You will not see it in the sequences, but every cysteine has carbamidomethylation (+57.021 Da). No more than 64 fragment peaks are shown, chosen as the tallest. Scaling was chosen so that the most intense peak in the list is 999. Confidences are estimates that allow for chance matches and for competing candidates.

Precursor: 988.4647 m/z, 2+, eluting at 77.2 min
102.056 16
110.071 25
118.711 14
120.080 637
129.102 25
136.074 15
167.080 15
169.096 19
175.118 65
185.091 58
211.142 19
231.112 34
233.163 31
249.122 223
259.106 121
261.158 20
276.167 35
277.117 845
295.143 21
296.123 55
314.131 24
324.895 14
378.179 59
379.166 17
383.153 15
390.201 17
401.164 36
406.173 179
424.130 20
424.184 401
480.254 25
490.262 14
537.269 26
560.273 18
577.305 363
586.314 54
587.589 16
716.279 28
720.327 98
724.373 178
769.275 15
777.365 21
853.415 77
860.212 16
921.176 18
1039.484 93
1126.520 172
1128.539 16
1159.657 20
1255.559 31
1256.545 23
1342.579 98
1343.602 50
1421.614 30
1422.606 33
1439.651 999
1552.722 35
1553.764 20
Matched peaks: a1 at 102.06; immonium F at 120.08; int PS-H2O at 167.08; y1 at 175.12; int PS at 185.09; int LP at 211.14; int FL-CO at 233.16; a2 at 249.12; b2-H2O at 259.11; int FL at 261.16; y2 at 276.17; b2 at 277.12; int FF at 295.14; int PSE-H2O at 296.12; int PSE at 314.13; int PSES at 401.16; b3-H2O at 406.17; b3 at 424.18; y4 at 480.25; b4 at 537.27; y5 at 577.31; int PSESWE at 716.28; y12++ at 720.33; y6 at 724.37; y7 at 853.42; y8 at 1039.48; y9 at 1126.52; y10 at 1255.56; y12 at 1439.65; y13 at 1552.72
Best candidate: EFFLPSESWEFPGFTR, very high
Chemical formula: C96H126N20O26 | Monoisotopic mass: 1974.9152 Da | Precursor mass error: -0.2 ppm | Intensity explained: 87% | Backbone bonds with an ion: 12 of 15 | Protein match: Testis-expressed protein 52 (TEX52, A6NCN8) | Location: 42-57 | Protein's organism: Homo sapiens | Observed mass: 1974.915 Da

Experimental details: The analysed material came from Homo sapiens. The proteins were cleaved with trypsin. Frag. method: HCD.